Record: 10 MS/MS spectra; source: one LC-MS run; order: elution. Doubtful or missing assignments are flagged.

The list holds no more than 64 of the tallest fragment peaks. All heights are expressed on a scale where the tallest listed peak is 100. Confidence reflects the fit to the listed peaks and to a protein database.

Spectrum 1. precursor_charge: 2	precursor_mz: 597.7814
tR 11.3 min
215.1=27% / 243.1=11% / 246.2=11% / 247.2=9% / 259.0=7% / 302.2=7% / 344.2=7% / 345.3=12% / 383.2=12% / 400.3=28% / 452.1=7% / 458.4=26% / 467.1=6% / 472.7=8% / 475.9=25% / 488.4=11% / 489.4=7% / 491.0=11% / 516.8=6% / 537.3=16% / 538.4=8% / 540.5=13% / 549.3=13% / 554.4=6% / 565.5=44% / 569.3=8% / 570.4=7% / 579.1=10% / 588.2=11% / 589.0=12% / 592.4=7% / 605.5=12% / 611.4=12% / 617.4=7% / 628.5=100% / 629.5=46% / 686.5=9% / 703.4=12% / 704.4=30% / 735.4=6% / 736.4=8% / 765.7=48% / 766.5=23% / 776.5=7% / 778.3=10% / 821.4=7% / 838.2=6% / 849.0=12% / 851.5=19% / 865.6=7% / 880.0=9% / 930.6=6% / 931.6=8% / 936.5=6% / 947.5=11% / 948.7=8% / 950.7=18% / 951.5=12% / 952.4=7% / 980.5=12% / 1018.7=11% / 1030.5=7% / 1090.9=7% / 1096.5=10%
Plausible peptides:
* VDEM[+15.9949]SQ[+0.9840]DIIK	65%
Ion assignments:
215.1=27% = b2 / 243.1=11% = ? / 246.2=11% = ? / 247.2=9% = ? / 259.0=7% = ? / 302.2=7% = ? / 344.2=7% = b3 / 345.3=12% = ? / 383.2=12% = ? / 400.3=28% = ? / 452.1=7% = ? / 458.4=26% = ? / 467.1=6% = ? / 472.7=8% = ? / 475.9=25% = ? / 488.4=11% = y4 / 489.4=7% = ? / 491.0=11% = y8(2+) or b4 / 516.8=6% = ? / 537.3=16% = ? / 538.4=8% = ? / 540.5=13% = ? / 549.3=13% = ? / 554.4=6% = ? / 565.5=44% = ? / 569.3=8% = ? / 570.4=7% = ? / 579.1=10% = ? / 588.2=11% = ? / 589.0=12% = precursor-H2O(2+) / 592.4=7% = ? / 605.5=12% = ? / 611.4=12% = ? / 617.4=7% = y5 / 628.5=100% = ? / 629.5=46% = ? / 686.5=9% = ? / 703.4=12% = ? / 704.4=30% = y6 / 735.4=6% = ? / 736.4=8% = ? / 765.7=48% = ? / 766.5=23% = ? / 776.5=7% = ? / 778.3=10% = ? / 821.4=7% = ? / 838.2=6% = ? / 849.0=12% = ? / 851.5=19% = y7 / 865.6=7% = ? / 880.0=9% = ? / 930.6=6% = ? / 931.6=8% = ? / 936.5=6% = ? / 947.5=11% = ? / 948.7=8% = ? / 950.7=18% = ? / 951.5=12% = ? / 952.4=7% = ? / 980.5=12% = y8 / 1018.7=11% = ? / 1030.5=7% = b9-H2O / 1090.9=7% = ? / 1096.5=10% = ?

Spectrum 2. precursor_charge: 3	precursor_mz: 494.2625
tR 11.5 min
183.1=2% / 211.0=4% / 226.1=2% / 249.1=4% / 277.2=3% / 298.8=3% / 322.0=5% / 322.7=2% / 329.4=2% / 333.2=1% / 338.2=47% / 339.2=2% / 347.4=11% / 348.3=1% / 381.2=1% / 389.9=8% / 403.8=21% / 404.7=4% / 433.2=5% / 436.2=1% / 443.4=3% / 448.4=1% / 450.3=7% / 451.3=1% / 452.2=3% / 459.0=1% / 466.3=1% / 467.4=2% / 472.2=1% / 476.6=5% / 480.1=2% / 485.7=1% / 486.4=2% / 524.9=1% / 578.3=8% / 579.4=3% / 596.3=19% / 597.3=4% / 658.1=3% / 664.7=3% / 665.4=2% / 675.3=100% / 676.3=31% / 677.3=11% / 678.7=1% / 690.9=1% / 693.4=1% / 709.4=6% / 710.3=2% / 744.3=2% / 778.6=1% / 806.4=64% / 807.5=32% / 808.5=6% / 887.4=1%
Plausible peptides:
* PVHVYPLPQQM[+15.9949]R	99%
Theoretical neutral mass: 1479.7657 Da
Error: +0.0 ppm
Cleavage: one end was not made by the enzyme
Ion assignments:
183.1=2% = ? / 211.0=4% = ? / 226.1=2% = ? / 249.1=4% = ? / 277.2=3% = ? / 298.8=3% = b5(2+) / 322.0=5% = y2 / 322.7=2% = ? / 329.4=2% = ? / 333.2=1% = ? / 338.2=47% = y5(2+) or b6-H2O(2+) / 339.2=2% = ? / 347.4=11% = b6(2+) / 348.3=1% = ? / 381.2=1% = ? / 389.9=8% = ? / 403.8=21% = b7(2+) / 404.7=4% = ? / 433.2=5% = ? / 436.2=1% = ? / 443.4=3% = ? / 448.4=1% = ? / 450.3=7% = y3 / 451.3=1% = y3 13C / 452.2=3% = b8(2+) / 459.0=1% = ? / 466.3=1% = ? / 467.4=2% = ? / 472.2=1% = ? / 476.6=5% = ? / 480.1=2% = ? / 485.7=1% = ? / 486.4=2% = ? / 524.9=1% = ? / 578.3=8% = ? / 579.4=3% = ? / 596.3=19% = b5 / 597.3=4% = b5 13C / 658.1=3% = ? / 664.7=3% = ? / 665.4=2% = ? / 675.3=100% = y5 / 676.3=31% = y5 13C / 677.3=11% = ? / 678.7=1% = ? / 690.9=1% = ? / 693.4=1% = b6 / 709.4=6% = ? / 710.3=2% = ? / 744.3=2% = ? / 778.6=1% = ? / 806.4=64% = b7 / 807.5=32% = b7 13C / 808.5=6% = ? / 887.4=1% = ?

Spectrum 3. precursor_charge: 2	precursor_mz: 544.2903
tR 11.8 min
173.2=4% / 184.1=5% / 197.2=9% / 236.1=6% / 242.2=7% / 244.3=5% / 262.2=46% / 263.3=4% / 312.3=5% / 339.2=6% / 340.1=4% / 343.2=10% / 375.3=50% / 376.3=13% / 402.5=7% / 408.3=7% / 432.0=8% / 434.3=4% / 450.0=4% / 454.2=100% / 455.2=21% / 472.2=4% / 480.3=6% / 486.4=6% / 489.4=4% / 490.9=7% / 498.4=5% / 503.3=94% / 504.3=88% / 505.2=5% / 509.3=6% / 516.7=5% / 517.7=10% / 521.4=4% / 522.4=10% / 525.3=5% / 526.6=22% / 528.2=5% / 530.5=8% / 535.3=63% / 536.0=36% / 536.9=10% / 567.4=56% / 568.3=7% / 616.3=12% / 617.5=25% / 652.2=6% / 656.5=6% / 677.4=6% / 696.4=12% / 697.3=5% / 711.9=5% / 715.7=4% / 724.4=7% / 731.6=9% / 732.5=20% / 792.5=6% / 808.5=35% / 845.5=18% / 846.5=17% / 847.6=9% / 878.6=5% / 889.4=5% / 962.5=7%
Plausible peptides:
* QIN[+0.9840]DIQLSR	60%
* Q[+0.9840]INDIQLSR	20%
The site of the modification is ambiguous.
Ion assignments, assuming the first:
173.2=4% = ? / 184.1=5% = ? / 197.2=9% = ? / 236.1=6% = ? / 242.2=7% = b2 / 244.3=5% = y2-H2O / 262.2=46% = y2 / 263.3=4% = ? / 312.3=5% = ? / 339.2=6% = b3-H2O / 340.1=4% = ? / 343.2=10% = ? / 375.3=50% = y3 / 376.3=13% = y3 13C / 402.5=7% = ? / 408.3=7% = ? / 432.0=8% = ? / 434.3=4% = ? / 450.0=4% = ? / 454.2=100% = b4-H2O / 455.2=21% = ? / 472.2=4% = b4 / 480.3=6% = y8(2+) / 486.4=6% = ? / 489.4=4% = ? / 490.9=7% = ? / 498.4=5% = ? / 503.3=94% = y4 / 504.3=88% = ? / 505.2=5% = ? / 509.3=6% = ? / 516.7=5% = ? / 517.7=10% = ? / 521.4=4% = ? / 522.4=10% = ? / 525.3=5% = ? / 526.6=22% = ? / 528.2=5% = ? / 530.5=8% = ? / 535.3=63% = precursor-H2O(2+) / 536.0=36% = ? / 536.9=10% = ? / 567.4=56% = b5-H2O / 568.3=7% = ? / 616.3=12% = y5 / 617.5=25% = ? / 652.2=6% = ? / 656.5=6% = ? / 677.4=6% = ? / 696.4=12% = b6-NH3 / 697.3=5% = b6-NH3 13C / 711.9=5% = ? / 715.7=4% = ? / 724.4=7% = ? / 731.6=9% = y6 / 732.5=20% = ? / 792.5=6% = ? / 808.5=35% = b7-H2O / 845.5=18% = ? / 846.5=17% = y7 / 847.6=9% = y7 13C / 878.6=5% = ? / 889.4=5% = ? / 962.5=7% = ?

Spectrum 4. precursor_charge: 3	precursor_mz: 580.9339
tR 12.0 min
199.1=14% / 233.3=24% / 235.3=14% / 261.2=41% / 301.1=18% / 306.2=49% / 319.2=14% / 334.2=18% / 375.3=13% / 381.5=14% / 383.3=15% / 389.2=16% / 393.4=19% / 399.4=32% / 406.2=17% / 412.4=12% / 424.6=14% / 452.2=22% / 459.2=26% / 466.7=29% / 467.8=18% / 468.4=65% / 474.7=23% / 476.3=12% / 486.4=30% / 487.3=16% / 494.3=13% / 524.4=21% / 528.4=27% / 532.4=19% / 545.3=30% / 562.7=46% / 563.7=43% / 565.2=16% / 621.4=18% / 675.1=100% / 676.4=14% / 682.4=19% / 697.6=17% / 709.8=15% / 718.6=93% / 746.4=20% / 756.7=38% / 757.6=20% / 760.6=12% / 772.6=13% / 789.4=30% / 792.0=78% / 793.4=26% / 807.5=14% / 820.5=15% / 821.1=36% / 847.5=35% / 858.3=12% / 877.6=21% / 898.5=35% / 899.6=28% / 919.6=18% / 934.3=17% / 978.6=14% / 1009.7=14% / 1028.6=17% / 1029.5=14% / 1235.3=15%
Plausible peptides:
* TGFSTSPESPYTHW[+15.9949]K	65%
Ion assignments:
199.1=14% = ? / 233.3=24% = ? / 235.3=14% = ? / 261.2=41% = ? / 301.1=18% = ? / 306.2=49% = b3 / 319.2=14% = ? / 334.2=18% = ? / 375.3=13% = b4-H2O / 381.5=14% = ? / 383.3=15% = ? / 389.2=16% = ? / 393.4=19% = b4 / 399.4=32% = ? / 406.2=17% = ? / 412.4=12% = ? / 424.6=14% = ? / 452.2=22% = ? / 459.2=26% = ? / 466.7=29% = ? / 467.8=18% = ? / 468.4=65% = ? / 474.7=23% = ? / 476.3=12% = b5-H2O / 486.4=30% = y3 / 487.3=16% = ? / 494.3=13% = b5 / 524.4=21% = ? / 528.4=27% = y13(3+) / 532.4=19% = y8(2+) / 545.3=30% = ? / 562.7=46% = ? / 563.7=43% = ? / 565.2=16% = ? / 621.4=18% = ? / 675.1=100% = y11(2+) / 676.4=14% = ? / 682.4=19% = ? / 697.6=17% = ? / 709.8=15% = ? / 718.6=93% = y12(2+) / 746.4=20% = ? / 756.7=38% = ? / 757.6=20% = ? / 760.6=12% = ? / 772.6=13% = ? / 789.4=30% = ? / 792.0=78% = y13(2+) / 793.4=26% = ? / 807.5=14% = b8 / 820.5=15% = y14(2+) / 821.1=36% = ? / 847.5=35% = y6 / 858.3=12% = ? / 877.6=21% = ? / 898.5=35% = ? / 899.6=28% = ? / 919.6=18% = ? / 934.3=17% = y7 / 978.6=14% = ? / 1009.7=14% = ? / 1028.6=17% = ? / 1029.5=14% = ? / 1235.3=15% = ?

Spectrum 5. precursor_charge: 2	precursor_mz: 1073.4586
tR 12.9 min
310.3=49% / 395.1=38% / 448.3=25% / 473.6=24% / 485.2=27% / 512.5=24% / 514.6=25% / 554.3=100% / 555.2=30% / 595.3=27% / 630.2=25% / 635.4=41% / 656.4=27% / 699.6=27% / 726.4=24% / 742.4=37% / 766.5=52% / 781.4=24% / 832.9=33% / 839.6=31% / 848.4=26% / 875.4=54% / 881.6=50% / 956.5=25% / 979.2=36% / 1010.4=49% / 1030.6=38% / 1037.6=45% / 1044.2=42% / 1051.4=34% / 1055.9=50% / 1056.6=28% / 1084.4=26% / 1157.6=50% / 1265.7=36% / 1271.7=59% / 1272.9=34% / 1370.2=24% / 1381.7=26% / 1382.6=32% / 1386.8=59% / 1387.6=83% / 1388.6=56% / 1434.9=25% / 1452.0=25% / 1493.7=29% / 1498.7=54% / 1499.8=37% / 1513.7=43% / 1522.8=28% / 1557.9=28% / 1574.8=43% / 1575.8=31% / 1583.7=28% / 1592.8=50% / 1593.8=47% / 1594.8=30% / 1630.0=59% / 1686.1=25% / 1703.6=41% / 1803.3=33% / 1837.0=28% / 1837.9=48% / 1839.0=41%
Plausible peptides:
* TSQNSELN[+0.9840]NM[+15.9949]Q[+0.9840]DLVEDYK	80%
* TSQNSELNN[+0.9840]M[+15.9949]Q[+0.9840]DLVEDYK	10%
The site of the modification is ambiguous.
Protein's organism: Homo sapiens
Ion assignments, assuming the first:
310.3=49% = y2 / 395.1=38% = ? / 448.3=25% = ? / 473.6=24% = ? / 485.2=27% = ? / 512.5=24% = ? / 514.6=25% = ? / 554.3=100% = y4 / 555.2=30% = y4 13C / 595.3=27% = ? / 630.2=25% = b6-NH3 / 635.4=41% = ? / 656.4=27% = ? / 699.6=27% = ? / 726.4=24% = ? / 742.4=37% = b7-H2O / 766.5=52% = y6 / 781.4=24% = ? / 832.9=33% = ? / 839.6=31% = ? / 848.4=26% = ? / 875.4=54% = b8 / 881.6=50% = y7 / 956.5=25% = ? / 979.2=36% = ? / 1010.4=49% = y8 / 1030.6=38% = ? / 1037.6=45% = ? / 1044.2=42% = ? / 1051.4=34% = ? / 1055.9=50% = ? / 1056.6=28% = ? / 1084.4=26% = ? / 1157.6=50% = y9 / 1265.7=36% = ? / 1271.7=59% = y10 / 1272.9=34% = y10 13C / 1370.2=24% = ? / 1381.7=26% = ? / 1382.6=32% = ? / 1386.8=59% = y11 / 1387.6=83% = ? / 1388.6=56% = ? / 1434.9=25% = ? / 1452.0=25% = ? / 1493.7=29% = b13 / 1498.7=54% = ? / 1499.8=37% = y12 / 1513.7=43% = ? / 1522.8=28% = ? / 1557.9=28% = ? / 1574.8=43% = ? / 1575.8=31% = ? / 1583.7=28% = ? / 1592.8=50% = b14 / 1593.8=47% = b14 13C / 1594.8=30% = ? / 1630.0=59% = ? / 1686.1=25% = ? / 1703.6=41% = ? / 1803.3=33% = ? / 1837.0=28% = b16 / 1837.9=48% = ? / 1839.0=41% = ?

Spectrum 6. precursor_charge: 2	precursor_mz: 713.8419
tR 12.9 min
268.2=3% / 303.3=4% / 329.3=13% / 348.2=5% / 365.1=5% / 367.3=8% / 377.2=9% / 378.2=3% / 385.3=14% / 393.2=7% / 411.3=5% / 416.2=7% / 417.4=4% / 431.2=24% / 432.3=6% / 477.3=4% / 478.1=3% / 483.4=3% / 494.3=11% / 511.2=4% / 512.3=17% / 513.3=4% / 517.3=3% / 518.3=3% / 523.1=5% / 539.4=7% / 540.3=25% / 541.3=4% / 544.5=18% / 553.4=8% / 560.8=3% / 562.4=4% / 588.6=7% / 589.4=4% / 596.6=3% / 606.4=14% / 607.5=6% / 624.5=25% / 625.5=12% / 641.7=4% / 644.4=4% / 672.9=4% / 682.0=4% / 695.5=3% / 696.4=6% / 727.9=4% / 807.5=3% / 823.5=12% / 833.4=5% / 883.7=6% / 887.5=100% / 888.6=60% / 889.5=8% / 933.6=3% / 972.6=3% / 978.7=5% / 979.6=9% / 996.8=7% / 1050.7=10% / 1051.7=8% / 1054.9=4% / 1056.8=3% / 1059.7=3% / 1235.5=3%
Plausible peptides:
* FN[+0.9840]NYPM[+15.9949]VLGAQR	50%
* FNN[+0.9840]YPM[+15.9949]VLGAQR	10%
The site of the modification is ambiguous.
Ion assignments, assuming the first:
268.2=3% = ? / 303.3=4% = y2 / 329.3=13% = ? / 348.2=5% = ? / 365.1=5% = ? / 367.3=8% = ? / 377.2=9% = b3 / 378.2=3% = ? / 385.3=14% = ? / 393.2=7% = ? / 411.3=5% = ? / 416.2=7% = ? / 417.4=4% = ? / 431.2=24% = y4 / 432.3=6% = y4 13C / 477.3=4% = ? / 478.1=3% = ? / 483.4=3% = ? / 494.3=11% = ? / 511.2=4% = ? / 512.3=17% = a4 / 513.3=4% = ? / 517.3=3% = ? / 518.3=3% = ? / 523.1=5% = b4-NH3 / 539.4=7% = ? / 540.3=25% = b4 / 541.3=4% = b4 13C / 544.5=18% = y5 / 553.4=8% = ? / 560.8=3% = ? / 562.4=4% = ? / 588.6=7% = ? / 589.4=4% = ? / 596.6=3% = ? / 606.4=14% = ? / 607.5=6% = ? / 624.5=25% = ? / 625.5=12% = ? / 641.7=4% = ? / 644.4=4% = ? / 672.9=4% = ? / 682.0=4% = ? / 695.5=3% = ? / 696.4=6% = ? / 727.9=4% = ? / 807.5=3% = ? / 823.5=12% = ? / 833.4=5% = ? / 883.7=6% = b7 / 887.5=100% = y8 / 888.6=60% = y8 13C / 889.5=8% = ? / 933.6=3% = ? / 972.6=3% = ? / 978.7=5% = b8-H2O / 979.6=9% = b8-NH3 / 996.8=7% = ? / 1050.7=10% = y9 / 1051.7=8% = y9 13C / 1054.9=4% = ? / 1056.8=3% = ? / 1059.7=3% = ? / 1235.5=3% = b11-NH3

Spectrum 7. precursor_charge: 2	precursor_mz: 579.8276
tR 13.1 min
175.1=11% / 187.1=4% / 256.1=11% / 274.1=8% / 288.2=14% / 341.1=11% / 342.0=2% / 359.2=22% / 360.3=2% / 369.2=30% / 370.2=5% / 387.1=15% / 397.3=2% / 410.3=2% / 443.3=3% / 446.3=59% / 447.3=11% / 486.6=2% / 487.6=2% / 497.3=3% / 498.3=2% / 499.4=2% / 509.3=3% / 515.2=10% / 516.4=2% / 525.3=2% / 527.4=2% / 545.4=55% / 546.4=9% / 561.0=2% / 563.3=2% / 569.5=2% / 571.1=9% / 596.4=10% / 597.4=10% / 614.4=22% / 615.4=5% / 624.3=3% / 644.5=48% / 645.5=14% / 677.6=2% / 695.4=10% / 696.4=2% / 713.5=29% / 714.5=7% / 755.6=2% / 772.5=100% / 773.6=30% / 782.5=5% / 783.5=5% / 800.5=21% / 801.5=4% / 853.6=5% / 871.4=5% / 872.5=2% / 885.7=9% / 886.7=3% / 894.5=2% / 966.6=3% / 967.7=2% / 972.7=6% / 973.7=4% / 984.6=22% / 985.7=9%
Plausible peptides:
* ANTDLEVKIR	85%
* ESIGEGKVALR	10%
More than one sequence is compatible with the scan.
Theoretical neutral mass: 1157.6404 Da
Error: +0.2 ppm
Protein's organism: Rattus norvegicus
Cleavage: one end was not made by the enzyme
Ion assignments, assuming the first:
175.1=11% = y1 / 187.1=4% = ? / 256.1=11% = ? / 274.1=8% = ? / 288.2=14% = y2 / 341.1=11% = ? / 342.0=2% = ? / 359.2=22% = ? / 360.3=2% = ? / 369.2=30% = ? / 370.2=5% = ? / 387.1=15% = ? / 397.3=2% = ? / 410.3=2% = ? / 443.3=3% = ? / 446.3=59% = ? / 447.3=11% = ? / 486.6=2% = ? / 487.6=2% = ? / 497.3=3% = ? / 498.3=2% = ? / 499.4=2% = ? / 509.3=3% = ? / 515.2=10% = b5 or y4 / 516.4=2% = ? / 525.3=2% = ? / 527.4=2% = ? / 545.4=55% = ? / 546.4=9% = ? / 561.0=2% = ? / 563.3=2% = ? / 569.5=2% = ? / 571.1=9% = precursor-H2O(2+) / 596.4=10% = ? / 597.4=10% = ? / 614.4=22% = ? / 615.4=5% = ? / 624.3=3% = ? / 644.5=48% = y5 / 645.5=14% = y5 13C / 677.6=2% = ? / 695.4=10% = ? / 696.4=2% = ? / 713.5=29% = ? / 714.5=7% = ? / 755.6=2% = ? / 772.5=100% = ? / 773.6=30% = ? / 782.5=5% = ? / 783.5=5% = ? / 800.5=21% = ? / 801.5=4% = ? / 853.6=5% = b8-H2O / 871.4=5% = b8 / 872.5=2% = ? / 885.7=9% = ? / 886.7=3% = ? / 894.5=2% = ? / 966.6=3% = b9-H2O / 967.7=2% = b9-H2O 13C / 972.7=6% = ? / 973.7=4% = ? / 984.6=22% = b9 / 985.7=9% = b9 13C

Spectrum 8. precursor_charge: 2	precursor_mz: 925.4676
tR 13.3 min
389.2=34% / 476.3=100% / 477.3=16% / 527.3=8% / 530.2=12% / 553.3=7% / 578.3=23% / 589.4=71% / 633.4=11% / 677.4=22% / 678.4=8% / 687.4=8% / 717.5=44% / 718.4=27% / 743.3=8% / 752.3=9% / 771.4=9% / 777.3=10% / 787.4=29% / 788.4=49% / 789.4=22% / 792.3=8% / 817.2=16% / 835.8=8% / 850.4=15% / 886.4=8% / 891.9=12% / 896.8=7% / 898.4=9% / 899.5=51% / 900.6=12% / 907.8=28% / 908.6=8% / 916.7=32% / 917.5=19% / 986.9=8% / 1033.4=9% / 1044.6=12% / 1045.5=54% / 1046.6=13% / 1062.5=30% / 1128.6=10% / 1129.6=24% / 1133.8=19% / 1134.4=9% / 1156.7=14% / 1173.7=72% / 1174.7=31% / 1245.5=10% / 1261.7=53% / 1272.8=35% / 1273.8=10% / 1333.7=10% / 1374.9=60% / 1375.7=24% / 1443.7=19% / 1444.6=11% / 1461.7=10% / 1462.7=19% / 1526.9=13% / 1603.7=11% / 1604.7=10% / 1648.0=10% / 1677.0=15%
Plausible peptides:
* VFSDEVQQ[+0.9840]QAQLSTIR	50%
* VFSDEVQQQ[+0.9840]AQLSTIR	45%
* VFSDEVQ[+0.9840]QQAQLSTIR	5%
The site of the modification is ambiguous.
Protein's organism: Rattus norvegicus
Ion assignments, assuming the first:
389.2=34% = y3 / 476.3=100% = y4 / 477.3=16% = y4 13C / 527.3=8% = ? / 530.2=12% = ? / 553.3=7% = ? / 578.3=23% = b5 / 589.4=71% = y5 / 633.4=11% = ? / 677.4=22% = b6 / 678.4=8% = b6 13C / 687.4=8% = ? / 717.5=44% = y6 / 718.4=27% = ? / 743.3=8% = ? / 752.3=9% = ? / 771.4=9% = y7-NH3 / 777.3=10% = a7 / 787.4=29% = b7-H2O / 788.4=49% = y7 / 789.4=22% = y7 13C / 792.3=8% = ? / 817.2=16% = ? / 835.8=8% = ? / 850.4=15% = ? / 886.4=8% = ? / 891.9=12% = ? / 896.8=7% = ? / 898.4=9% = ? / 899.5=51% = ? / 900.6=12% = ? / 907.8=28% = ? / 908.6=8% = ? / 916.7=32% = ? / 917.5=19% = ? / 986.9=8% = ? / 1033.4=9% = ? / 1044.6=12% = b9-H2O / 1045.5=54% = y9 / 1046.6=13% = y9 13C / 1062.5=30% = b9 / 1128.6=10% = ? / 1129.6=24% = ? / 1133.8=19% = ? / 1134.4=9% = ? / 1156.7=14% = y10-NH3 / 1173.7=72% = y10 / 1174.7=31% = y10 13C / 1245.5=10% = ? / 1261.7=53% = b11 / 1272.8=35% = y11 / 1273.8=10% = y11 13C / 1333.7=10% = ? / 1374.9=60% = b12 / 1375.7=24% = b12 13C / 1443.7=19% = b13-H2O / 1444.6=11% = b13-H2O 13C / 1461.7=10% = b13 / 1462.7=19% = ? / 1526.9=13% = ? / 1603.7=11% = y14 / 1604.7=10% = y14 13C / 1648.0=10% = ? / 1677.0=15% = ?

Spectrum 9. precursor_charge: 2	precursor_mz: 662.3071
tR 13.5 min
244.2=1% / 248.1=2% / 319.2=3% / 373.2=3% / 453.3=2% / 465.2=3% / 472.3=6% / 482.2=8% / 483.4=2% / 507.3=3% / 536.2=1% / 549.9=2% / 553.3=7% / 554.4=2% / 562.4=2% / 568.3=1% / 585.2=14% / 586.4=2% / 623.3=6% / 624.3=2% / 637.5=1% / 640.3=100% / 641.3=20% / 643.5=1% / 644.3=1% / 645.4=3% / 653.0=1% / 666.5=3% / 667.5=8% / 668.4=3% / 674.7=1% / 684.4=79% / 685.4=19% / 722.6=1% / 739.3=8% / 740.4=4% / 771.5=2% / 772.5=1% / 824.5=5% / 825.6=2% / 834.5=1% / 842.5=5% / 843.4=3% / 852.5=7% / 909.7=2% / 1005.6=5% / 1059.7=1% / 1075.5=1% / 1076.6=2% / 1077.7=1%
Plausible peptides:
* NEEVLVSAYAND	99%
Theoretical neutral mass: 1322.5990 Da
Error: +0.5 ppm
Cleavage: one end was not made by the enzyme
Ion assignments:
244.2=1% = ? / 248.1=2% = y2 / 319.2=3% = y3 / 373.2=3% = b3 / 453.3=2% = ? / 465.2=3% = y4-NH3 / 472.3=6% = b4 / 482.2=8% = y4 / 483.4=2% = ? / 507.3=3% = ? / 536.2=1% = ? / 549.9=2% = ? / 553.3=7% = y5 / 554.4=2% = y5 13C / 562.4=2% = ? / 568.3=1% = ? / 585.2=14% = b5 / 586.4=2% = ? / 623.3=6% = y6-NH3 / 624.3=2% = y6-NH3 13C / 637.5=1% = ? / 640.3=100% = y6 / 641.3=20% = y6 13C / 643.5=1% = ? / 644.3=1% = ? / 645.4=3% = ? / 653.0=1% = ? / 666.5=3% = b6-H2O / 667.5=8% = b6-NH3 / 668.4=3% = b6-NH3 13C / 674.7=1% = ? / 684.4=79% = b6 / 685.4=19% = b6 13C / 722.6=1% = ? / 739.3=8% = y7 / 740.4=4% = y7 13C / 771.5=2% = b7 / 772.5=1% = b7 13C / 824.5=5% = b8-H2O / 825.6=2% = ? / 834.5=1% = ? / 842.5=5% = b8 / 843.4=3% = b8 13C / 852.5=7% = y8 / 909.7=2% = ? / 1005.6=5% = b9 / 1059.7=1% = ? / 1075.5=1% = ? / 1076.6=2% = ? / 1077.7=1% = ?

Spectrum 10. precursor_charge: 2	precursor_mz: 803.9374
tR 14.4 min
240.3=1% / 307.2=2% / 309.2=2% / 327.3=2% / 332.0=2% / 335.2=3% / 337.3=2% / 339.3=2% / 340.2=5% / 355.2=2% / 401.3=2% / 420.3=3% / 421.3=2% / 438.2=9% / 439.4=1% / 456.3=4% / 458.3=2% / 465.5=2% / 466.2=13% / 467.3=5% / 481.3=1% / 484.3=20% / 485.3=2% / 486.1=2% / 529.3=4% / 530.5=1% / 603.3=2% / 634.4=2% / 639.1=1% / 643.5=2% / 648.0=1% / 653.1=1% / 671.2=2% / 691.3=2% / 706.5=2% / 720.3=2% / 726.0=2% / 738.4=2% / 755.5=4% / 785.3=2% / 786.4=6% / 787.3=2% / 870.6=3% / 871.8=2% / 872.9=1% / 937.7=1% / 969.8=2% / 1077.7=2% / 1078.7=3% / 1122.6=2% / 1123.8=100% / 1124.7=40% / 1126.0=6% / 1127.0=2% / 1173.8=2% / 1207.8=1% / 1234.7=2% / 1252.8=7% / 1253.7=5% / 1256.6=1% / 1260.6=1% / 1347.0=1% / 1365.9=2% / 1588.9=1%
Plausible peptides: no reliable match

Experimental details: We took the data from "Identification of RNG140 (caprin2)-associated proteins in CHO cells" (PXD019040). The sample analysed here came from Rattus norvegicus. The study looks for proteins that associate with the RNA-binding protein RNG140 (caprin2), which is involved in translational regulation. CHO cells stably expressing GFP or RNG140-GFP were immunoprecipitated with anti-GFP, and the co-precipitated proteins were identified by mass spectrometry. The sample: strain: CHO; material: cells; genotype: stable expression of RNG140-GFP; treatment: anti-GFP immunoprecipitation; extract: immunoprecipitate, in-gel trypsin digest. The proteins were cleaved with trypsin. Which instrument? LTQ Orbitrap Elite. Fragment masses are of low resolution, good to about 0.5 m/z.